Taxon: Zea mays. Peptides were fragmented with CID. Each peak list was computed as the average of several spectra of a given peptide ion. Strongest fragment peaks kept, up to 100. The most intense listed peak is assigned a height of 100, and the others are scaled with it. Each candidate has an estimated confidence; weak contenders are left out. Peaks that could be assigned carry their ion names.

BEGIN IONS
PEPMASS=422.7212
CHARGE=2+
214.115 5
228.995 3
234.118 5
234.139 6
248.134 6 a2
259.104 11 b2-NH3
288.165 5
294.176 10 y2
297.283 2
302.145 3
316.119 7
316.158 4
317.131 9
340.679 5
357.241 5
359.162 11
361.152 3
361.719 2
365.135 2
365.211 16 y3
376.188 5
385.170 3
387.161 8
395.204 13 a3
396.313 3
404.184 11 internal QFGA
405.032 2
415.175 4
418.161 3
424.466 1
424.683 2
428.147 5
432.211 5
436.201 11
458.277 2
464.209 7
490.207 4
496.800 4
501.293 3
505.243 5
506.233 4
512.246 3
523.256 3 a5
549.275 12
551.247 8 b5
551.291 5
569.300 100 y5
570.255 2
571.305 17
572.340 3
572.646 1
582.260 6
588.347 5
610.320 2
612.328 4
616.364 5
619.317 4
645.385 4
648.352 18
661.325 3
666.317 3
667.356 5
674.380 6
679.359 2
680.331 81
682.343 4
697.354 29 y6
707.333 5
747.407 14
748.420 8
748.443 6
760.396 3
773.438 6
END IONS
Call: FQFGAFK
Probability: 0.95
Modified residues: none | Monoisotopic mass: 843.4279 Da | Backbone bonds with an ion: 4 of 6